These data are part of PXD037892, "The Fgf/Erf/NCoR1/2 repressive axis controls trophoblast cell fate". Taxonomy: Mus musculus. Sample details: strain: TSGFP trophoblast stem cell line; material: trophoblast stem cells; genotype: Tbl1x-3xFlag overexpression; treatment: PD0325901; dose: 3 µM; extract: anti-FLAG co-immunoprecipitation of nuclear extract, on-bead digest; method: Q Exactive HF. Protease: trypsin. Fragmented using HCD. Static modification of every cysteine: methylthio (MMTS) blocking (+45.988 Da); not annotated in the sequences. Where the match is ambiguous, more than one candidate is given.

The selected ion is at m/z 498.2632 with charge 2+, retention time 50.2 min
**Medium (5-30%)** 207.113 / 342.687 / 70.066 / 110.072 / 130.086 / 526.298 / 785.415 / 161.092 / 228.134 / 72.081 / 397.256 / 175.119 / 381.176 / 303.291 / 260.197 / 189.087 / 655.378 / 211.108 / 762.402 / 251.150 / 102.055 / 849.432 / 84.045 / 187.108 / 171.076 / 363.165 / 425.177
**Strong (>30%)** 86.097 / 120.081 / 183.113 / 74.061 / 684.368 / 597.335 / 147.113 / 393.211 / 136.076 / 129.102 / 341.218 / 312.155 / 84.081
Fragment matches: 147.11 (y1 +K), 260.20 (y2 +L), 397.26 (y3 +H), 526.30 (y4 +E), 597.34 (y5 +A), 684.37 (y6 +S), 342.69 (y6^2+), 785.42 (y7 +T), 393.21 (y7^2+), 211.11 (b2 +[Gln->pyro-Glu]-QV), 312.16 (b3 +T), 129.10 (y1-H2O), 130.09 (y1-NH3), 381.18 (b4-H2O), 84.05 (a1), 183.11 (a2), 161.09 (int(TS-CO)), 171.08 (int(TS-H2O)), 189.09 (int(TS)), 251.15 (int(HL)), 425.18 (int(SAEH)), 72.08 (Imm-V), 74.06 (Imm-T), 84.08 (Imm-K-NH3), 86.10 (Imm-L/I), 102.06 (Imm-E), 110.07 (Imm-H)
Candidate: [Gln->pyro-Glu]-QVTSAEHLK
Match probability: 0.99
Molecular formula: C43H70N12O15
Error: +3.5 ppm
Matched intensity: 71%
Cleavages seen: 7 of 8
Source protein: Origin recognition complex subunit 5 (Orc5, Q9WUV0)
Protein positions: 108-116
Order not shown by the fragments: Q1-V2